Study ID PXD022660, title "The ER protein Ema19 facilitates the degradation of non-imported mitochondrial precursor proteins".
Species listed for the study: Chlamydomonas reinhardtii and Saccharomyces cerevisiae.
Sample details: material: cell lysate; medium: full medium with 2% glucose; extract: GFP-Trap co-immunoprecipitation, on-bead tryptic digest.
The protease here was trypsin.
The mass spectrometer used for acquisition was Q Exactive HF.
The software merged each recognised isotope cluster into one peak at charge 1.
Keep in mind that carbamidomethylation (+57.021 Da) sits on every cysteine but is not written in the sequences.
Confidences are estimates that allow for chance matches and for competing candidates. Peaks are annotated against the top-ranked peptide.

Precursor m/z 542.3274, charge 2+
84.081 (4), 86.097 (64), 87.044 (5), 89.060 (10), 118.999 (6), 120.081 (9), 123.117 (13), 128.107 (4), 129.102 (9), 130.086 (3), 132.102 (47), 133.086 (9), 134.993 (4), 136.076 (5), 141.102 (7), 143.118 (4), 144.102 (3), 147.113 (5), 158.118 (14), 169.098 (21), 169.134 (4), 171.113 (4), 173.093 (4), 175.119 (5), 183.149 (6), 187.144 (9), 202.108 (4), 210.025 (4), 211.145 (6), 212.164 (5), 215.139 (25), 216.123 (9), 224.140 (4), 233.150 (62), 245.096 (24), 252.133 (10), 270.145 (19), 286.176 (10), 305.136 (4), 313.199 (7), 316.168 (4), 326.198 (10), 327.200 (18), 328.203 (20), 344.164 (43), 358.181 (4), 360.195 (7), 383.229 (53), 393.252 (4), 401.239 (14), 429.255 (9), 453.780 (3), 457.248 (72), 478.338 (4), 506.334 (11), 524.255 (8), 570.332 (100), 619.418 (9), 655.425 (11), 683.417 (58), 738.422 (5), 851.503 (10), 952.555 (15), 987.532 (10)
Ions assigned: [(132.10, "y1"), (233.15, "y2"), (401.24, "y4"), (211.15, "b2"), (358.18, "b3"), (457.25, "b4"), (570.33, "b5"), (683.42, "b6"), (851.50, "b8"), (952.56, "b9"), (215.14, "y2-H2O"), (286.18, "y3-H2O"), (383.23, "y4-H2O"), (393.25, "b4-CH4SO"), (506.33, "b5-CH4SO"), (619.42, "b6-CH4SO"), (183.15, "a2"), (429.26, "a4"), (655.43, "a6"), (141.10, "internal PA-CO"), (169.10, "internal PA"), (173.09, "internal AT"), (245.10, "internal PM[Oxidation]"), (252.13, "internal PAT-H2O"), (270.15, "internal PAT"), (344.16, "internal PM[Oxidation]V"), (360.20, "internal M[Oxidation]VL"), (86.10, "imm L/I")]
Likeliest peptide: IPM[Oxidation]VLIPATL (confidence 0.95)
Modified residues: oxidation on M3
Chemical formula: C51H90N10O13S
Calculated mass: 1082.6410 Da
Intensity explained: 75%
Bond coverage: 7 of 9
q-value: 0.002
From protein: ATP-dependent 6-phosphofructokinase subunit beta (PFK2, P16862)
Protein's organism: Saccharomyces cerevisiae
Measured neutral mass: 1082.640 Da
Order not fixed by the main ion series: I1-P2, P7-A8